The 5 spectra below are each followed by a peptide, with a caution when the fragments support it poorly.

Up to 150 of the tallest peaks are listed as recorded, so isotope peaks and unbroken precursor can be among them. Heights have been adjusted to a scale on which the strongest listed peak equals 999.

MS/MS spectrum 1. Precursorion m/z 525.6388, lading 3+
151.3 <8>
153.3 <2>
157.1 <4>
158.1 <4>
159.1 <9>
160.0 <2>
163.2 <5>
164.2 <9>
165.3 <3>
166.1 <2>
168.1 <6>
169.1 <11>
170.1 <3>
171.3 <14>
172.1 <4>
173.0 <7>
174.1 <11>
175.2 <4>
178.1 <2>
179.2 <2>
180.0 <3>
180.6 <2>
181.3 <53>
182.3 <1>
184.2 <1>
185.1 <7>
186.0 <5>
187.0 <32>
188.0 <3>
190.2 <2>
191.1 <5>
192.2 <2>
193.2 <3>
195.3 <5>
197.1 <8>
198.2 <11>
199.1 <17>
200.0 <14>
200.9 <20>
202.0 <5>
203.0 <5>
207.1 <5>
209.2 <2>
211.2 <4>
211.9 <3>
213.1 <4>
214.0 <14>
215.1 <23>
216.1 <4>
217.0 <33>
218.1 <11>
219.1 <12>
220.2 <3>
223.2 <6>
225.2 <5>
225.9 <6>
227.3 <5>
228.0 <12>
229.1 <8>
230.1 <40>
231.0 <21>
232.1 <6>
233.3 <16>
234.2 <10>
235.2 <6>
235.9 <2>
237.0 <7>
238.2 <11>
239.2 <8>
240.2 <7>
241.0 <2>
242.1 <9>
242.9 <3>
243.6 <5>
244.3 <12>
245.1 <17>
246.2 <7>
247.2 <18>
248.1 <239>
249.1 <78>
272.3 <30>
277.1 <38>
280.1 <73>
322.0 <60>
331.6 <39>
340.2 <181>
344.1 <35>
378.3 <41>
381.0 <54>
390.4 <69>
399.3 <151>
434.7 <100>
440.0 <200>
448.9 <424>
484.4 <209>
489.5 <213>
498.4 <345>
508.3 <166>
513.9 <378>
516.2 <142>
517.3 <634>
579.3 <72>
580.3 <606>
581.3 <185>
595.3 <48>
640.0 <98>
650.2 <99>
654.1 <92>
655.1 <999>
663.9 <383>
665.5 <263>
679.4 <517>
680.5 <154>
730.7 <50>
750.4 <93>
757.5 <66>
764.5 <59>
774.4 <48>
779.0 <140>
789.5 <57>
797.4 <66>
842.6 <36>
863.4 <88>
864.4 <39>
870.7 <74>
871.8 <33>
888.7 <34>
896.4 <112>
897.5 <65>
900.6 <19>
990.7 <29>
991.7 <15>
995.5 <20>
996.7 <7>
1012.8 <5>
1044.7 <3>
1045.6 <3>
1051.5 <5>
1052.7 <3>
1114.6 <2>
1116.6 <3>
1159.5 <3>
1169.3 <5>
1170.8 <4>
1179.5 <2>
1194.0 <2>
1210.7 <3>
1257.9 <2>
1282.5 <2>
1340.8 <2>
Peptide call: FK(+4)GPFTDVVTTNLK(+4)
Confidence: firm, 99%
Precursor mass error: -0.6 ppm; Bonds covered: 5 of 13; From protein: Vesicle-associated membrane protein-associated protein A (VAPA, Q9P0L0)
Peak labels:
- 580.3: y5
- 679.4: y6
- 448.9: b8++
- 498.4: b9++
- 440.0: b8-H2O++
- 340.2: y6++
- 680.5: y6 13C
- 399.3: b7++
- 896.4: b8
- 280.1: b2
- 797.4: b7
- 897.5: b8 13C
- 378.3: y3
- 995.5: b9

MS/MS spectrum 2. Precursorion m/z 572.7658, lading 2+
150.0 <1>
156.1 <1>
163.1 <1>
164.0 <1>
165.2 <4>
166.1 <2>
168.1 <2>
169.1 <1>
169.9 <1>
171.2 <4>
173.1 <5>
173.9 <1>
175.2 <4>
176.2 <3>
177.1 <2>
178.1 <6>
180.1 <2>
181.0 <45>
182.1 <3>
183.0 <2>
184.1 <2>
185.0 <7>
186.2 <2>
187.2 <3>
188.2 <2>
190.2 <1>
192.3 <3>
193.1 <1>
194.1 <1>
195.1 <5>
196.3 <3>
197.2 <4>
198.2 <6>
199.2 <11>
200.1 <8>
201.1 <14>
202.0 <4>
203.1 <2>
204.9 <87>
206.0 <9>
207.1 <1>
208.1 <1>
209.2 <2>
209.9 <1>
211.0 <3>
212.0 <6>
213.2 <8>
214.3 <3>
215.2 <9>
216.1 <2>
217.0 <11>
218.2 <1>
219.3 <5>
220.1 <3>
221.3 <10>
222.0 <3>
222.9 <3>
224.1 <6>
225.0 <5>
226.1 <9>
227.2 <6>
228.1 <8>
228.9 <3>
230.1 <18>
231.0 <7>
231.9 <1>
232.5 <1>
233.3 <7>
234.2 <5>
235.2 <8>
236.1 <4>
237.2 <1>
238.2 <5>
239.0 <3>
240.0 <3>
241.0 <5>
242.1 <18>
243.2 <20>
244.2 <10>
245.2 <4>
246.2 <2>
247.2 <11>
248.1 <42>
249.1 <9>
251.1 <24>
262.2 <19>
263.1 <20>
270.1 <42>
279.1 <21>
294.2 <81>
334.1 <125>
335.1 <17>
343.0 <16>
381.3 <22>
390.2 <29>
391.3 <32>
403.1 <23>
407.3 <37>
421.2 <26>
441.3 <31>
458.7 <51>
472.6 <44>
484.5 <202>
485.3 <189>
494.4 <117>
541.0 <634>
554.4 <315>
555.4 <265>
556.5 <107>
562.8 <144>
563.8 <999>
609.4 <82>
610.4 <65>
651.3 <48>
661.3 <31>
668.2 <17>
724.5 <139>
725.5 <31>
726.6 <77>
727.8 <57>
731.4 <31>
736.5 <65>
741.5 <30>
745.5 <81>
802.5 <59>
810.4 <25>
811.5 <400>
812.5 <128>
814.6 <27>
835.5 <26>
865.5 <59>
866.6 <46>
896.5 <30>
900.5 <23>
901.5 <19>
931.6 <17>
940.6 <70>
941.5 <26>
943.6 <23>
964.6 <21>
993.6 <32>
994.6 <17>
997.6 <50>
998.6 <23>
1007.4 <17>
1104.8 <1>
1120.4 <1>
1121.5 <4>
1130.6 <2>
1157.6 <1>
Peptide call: M(ox)GESDDSILR(+6)
Confidence: firm, 99%
Precursor mass error: -0.2 ppm; Bonds covered: 9 of 9; From protein: Small ribosomal subunit protein eS21 (RPS21, P63220)
Peak labels:
- 563.8: p-H2O++
- 811.5: y7
- 724.5: y6
- 812.5: y7 13C
- 334.1: b3
- 494.4: y4
- 204.9: b2
- 609.4: y5
- 294.2: y2
- 940.6: y8
- 997.6: y9
- 651.3: b6
- 181.0: y1
- 407.3: y3
- 725.5: y6 13C
- 941.5: y8 13C
- 421.2: b4
- 403.1: b4-H2O
- 998.6: y9 13C
- 964.6: b9

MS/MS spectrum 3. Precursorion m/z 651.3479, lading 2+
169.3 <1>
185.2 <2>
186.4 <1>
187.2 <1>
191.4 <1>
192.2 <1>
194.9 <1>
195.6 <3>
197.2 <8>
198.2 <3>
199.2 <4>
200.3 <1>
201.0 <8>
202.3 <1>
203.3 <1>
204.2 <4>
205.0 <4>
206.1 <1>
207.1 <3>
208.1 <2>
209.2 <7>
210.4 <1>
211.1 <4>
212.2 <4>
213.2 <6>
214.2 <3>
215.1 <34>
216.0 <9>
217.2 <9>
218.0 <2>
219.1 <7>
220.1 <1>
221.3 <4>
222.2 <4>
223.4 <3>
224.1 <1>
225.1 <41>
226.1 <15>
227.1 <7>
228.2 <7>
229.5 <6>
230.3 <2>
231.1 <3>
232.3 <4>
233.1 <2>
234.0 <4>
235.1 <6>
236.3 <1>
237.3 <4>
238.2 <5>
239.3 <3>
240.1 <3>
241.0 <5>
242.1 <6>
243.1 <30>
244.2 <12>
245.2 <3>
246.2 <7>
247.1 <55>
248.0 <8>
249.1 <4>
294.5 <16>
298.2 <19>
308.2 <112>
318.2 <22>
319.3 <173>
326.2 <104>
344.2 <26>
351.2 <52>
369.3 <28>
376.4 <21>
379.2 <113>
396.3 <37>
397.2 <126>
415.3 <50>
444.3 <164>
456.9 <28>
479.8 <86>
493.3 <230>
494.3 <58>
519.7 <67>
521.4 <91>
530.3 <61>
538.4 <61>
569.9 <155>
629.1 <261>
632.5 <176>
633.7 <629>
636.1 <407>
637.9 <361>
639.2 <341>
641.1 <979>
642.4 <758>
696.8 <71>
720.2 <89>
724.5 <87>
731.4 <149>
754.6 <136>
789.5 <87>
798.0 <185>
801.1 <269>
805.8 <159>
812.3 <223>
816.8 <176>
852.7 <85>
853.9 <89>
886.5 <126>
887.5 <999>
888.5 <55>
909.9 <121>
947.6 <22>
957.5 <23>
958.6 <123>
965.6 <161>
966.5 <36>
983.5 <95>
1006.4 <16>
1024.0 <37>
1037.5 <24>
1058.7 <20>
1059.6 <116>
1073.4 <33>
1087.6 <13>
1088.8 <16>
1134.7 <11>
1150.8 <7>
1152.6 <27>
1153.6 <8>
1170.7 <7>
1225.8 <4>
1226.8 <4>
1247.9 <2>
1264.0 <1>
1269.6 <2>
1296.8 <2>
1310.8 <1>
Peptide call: ELTAPDENIPAK(+4)
Confidence: fair, 70%
Next best: other [speculative, 30%]
Peak labels:
- 887.5: y8
- 642.4: p-H2O++
- 319.3: y3
- 444.3: y8++
- 965.6: b9-H2O
- 397.2: b4-H2O
- 958.6: y9
- 1059.6: y10
- 326.2: b3-H2O
- 983.5: b9
- 521.4: y10-H2O++
- 479.8: y9++
- 530.3: y10++
- 888.5: y8 13C
- 415.3: b4
- 225.1: b2-H2O
- 215.1: a2
- 243.1: b2
- 344.2: b3

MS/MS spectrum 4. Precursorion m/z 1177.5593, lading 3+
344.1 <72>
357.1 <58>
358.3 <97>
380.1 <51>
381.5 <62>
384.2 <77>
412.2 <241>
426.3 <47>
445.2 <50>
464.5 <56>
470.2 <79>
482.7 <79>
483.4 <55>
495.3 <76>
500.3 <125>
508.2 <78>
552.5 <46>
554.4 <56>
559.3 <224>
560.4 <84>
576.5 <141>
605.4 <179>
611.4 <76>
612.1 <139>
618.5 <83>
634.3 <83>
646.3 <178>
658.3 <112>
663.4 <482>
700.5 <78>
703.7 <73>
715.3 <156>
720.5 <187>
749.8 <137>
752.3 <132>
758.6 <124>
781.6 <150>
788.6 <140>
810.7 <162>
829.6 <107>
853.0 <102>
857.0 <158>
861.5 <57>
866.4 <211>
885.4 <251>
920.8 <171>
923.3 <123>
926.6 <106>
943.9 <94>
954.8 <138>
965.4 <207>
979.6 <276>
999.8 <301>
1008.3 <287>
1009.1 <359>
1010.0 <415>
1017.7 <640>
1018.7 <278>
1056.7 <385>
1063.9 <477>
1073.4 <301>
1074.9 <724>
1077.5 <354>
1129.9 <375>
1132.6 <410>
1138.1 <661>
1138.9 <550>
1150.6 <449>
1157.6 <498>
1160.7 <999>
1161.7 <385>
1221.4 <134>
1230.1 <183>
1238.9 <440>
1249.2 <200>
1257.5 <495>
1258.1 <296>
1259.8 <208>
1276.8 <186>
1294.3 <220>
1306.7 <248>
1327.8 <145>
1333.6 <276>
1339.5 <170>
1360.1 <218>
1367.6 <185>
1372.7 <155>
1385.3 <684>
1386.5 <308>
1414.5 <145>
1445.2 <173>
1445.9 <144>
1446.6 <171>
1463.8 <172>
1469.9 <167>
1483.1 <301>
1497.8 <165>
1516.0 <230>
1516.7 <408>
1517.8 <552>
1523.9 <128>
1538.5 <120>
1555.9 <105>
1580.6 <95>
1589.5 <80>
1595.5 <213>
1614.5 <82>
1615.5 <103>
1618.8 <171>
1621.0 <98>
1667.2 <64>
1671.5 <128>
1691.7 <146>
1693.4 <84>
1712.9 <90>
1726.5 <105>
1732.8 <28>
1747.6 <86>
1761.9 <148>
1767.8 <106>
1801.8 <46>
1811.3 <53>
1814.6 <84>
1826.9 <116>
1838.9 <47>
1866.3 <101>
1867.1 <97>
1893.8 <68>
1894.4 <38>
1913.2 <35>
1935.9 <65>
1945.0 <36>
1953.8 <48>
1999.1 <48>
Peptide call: EVDPSTGELQSLQMPESEGPSSLDPSQEGPTGLK(+4)
Confidence: tentative, 60%
Next best: other [tentative, 40%]
Peak labels:
- 1138.1: y22++
- 1017.7: y10
- 1257.5: b24++
- 1132.6: y11
- 1516.7: y15
- 1056.7: b20++ or b10
- 1008.3: b19++
- 1018.7: y10 13C
- 979.6: b18++
- 1367.6: b13-NH3
- 1497.8: b14-H2O or b29-H2O++
- 576.5: y6
- 611.4: b6-H2O
- 344.1: b3
- 1999.1: y20-NH3

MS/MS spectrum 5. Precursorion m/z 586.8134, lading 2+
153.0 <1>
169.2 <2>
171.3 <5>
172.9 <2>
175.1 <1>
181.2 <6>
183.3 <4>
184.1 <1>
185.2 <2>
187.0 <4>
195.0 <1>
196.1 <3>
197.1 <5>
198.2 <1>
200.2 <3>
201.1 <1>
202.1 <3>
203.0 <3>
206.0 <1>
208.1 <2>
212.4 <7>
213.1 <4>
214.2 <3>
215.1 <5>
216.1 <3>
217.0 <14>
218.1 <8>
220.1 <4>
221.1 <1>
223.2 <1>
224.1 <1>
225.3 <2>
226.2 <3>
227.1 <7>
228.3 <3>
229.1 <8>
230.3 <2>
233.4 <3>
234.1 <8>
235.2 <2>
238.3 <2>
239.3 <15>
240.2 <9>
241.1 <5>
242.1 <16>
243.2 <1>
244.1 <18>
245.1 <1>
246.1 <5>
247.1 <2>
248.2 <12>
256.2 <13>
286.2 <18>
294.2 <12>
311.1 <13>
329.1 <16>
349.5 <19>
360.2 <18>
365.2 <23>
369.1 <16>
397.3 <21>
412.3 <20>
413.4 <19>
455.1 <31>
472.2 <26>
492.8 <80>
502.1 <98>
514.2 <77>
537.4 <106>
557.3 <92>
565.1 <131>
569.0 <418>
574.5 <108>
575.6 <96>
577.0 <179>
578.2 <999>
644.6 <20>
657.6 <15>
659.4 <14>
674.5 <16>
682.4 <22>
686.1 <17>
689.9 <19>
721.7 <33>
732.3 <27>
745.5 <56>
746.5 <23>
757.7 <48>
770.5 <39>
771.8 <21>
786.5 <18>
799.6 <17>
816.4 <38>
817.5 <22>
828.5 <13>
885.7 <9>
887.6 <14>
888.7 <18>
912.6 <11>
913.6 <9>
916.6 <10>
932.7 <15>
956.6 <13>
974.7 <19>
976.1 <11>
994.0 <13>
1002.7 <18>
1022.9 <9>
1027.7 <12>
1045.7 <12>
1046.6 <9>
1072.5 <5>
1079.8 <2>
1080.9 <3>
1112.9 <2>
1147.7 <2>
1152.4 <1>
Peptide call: VADAATEVQHK(+4)
Confidence: firm, 99%
Precursor mass error: -1.1 ppm; Bonds covered: 4 of 10; From protein: Centrosomal protein of 170 kDa (CEP170, Q5SW79)
Peak labels:
- 578.2: p-H2O++
- 537.4: y10++
- 502.1: y9++
- 492.8: y9-H2O++
- 745.5: y6
- 816.4: y7
- 746.5: y6 13C
- 817.5: y7 13C

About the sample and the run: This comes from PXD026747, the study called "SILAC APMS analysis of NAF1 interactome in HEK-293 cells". Sample organism: Homo sapiens. Affinity purification of GFP-tagged H/ACA RNP proteins (NAF1, NHP2, GAR1) from inducible HEK293 cells with SILAC labelling against control cells without the tagged protein. The aim is to map the interactome and the assembly intermediates of box H/ACA RNPs. SILAC (light/medium/heavy) GFP-Trap IP, SDS-PAGE, ten gel slices, in-gel trypsin digestion, nanoLC on LTQ Orbitrap Elite, CID in ion trap. Enzyme used for proteolysis: trypsin. These spectra were measured on LTQ Orbitrap Elite. MS2 resolution: low (0.5 m/z tolerance).